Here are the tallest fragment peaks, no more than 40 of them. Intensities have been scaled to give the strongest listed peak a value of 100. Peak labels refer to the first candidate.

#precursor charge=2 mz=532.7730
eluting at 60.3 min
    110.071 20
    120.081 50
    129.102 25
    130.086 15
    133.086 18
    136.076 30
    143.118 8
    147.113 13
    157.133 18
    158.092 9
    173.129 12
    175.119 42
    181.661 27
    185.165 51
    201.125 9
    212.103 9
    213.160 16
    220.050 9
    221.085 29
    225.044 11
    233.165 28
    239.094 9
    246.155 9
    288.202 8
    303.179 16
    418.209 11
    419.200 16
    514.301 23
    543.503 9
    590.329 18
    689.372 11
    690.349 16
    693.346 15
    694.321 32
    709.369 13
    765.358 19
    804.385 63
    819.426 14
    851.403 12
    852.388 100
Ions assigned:
- 120.08: imm F
- 158.09: y1-17
- 175.12: y1
- 185.17: a2
- 213.16: b2
- 303.18: y3
- 418.21: y4
- 694.32: y6
- 765.36: y7
- 852.39: y8
Proposed sequence: VLSAFEDAGR
Match confidence: very high
Formula: C46H73N13O16; Calculated mass: 1063.5298 Da; Precursor error: +1.5 ppm; Intensity explained: 40%; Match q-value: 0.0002; Neutral mass: 1063.531 Da; Stretches of unproven order: V1-L2, F5-E6, A8-G9

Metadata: Sample from Mycobacterium tuberculosis H37Rv. Protein digestion was performed with trypsin. The instrument was Orbitrap Eclipse.